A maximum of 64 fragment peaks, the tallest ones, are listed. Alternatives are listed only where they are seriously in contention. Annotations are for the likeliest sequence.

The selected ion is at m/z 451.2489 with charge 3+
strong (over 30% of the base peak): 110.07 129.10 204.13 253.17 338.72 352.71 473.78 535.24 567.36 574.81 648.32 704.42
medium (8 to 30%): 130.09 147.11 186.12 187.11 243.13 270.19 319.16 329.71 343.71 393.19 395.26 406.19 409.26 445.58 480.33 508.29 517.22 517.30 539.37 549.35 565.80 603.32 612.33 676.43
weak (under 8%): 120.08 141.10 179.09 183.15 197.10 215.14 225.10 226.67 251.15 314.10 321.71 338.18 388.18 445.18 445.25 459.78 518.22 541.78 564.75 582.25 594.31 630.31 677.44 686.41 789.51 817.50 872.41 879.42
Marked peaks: [(110.07, "imm H"), (129.10, "y1-H2O"), (130.09, "y1-NH3"), (147.11, "y1"), (186.12, "y2-H2O"), (187.11, "y2-NH3"), (197.10, "internal SH-CO"), (204.13, "y2"), (215.14, "internal LE-CO"), (225.10, "internal SH"), (243.13, "internal LE"), (251.15, "internal HL"), (253.17, "b2-NH3"), (270.19, "b2"), (319.16, "y3"), (338.18, "internal LSH"), (343.71, "b6-H2O 2+"), (352.71, "b6 2+"), (388.18, "y4-H2O"), (393.19, "y7 2+"), (406.19, "y4"), (409.26, "b7 2+"), (473.78, "b8 2+"), (480.33, "b4"), (508.29, "b9-H2O 2+"), (517.22, "y5-H2O"), (517.30, "b9 2+"), (535.24, "y5"), (539.37, "a5"), (541.78, "y10 2+"), (549.35, "b5-H2O"), (565.80, "b10-H2O 2+"), (567.36, "b5"), (574.81, "b10 2+"), (594.31, "b11-H2O 2+"), (603.32, "b11 2+"), (630.31, "y6-H2O"), (648.32, "y6"), (676.43, "a6"), (686.41, "b6-H2O"), (704.42, "b6"), (789.51, "a7"), (817.50, "b7"), (872.41, "y8")]
Putative peptide: IRPLSHLESDGK
Assignment confidence: 0.99
Neutral mass: 1350.725 Da
Order taken from the database: I1-R2, P3-L4

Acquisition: Sample details: run type: standard. MS2 fragmentation method: HCD. The peptides are synthetic standards.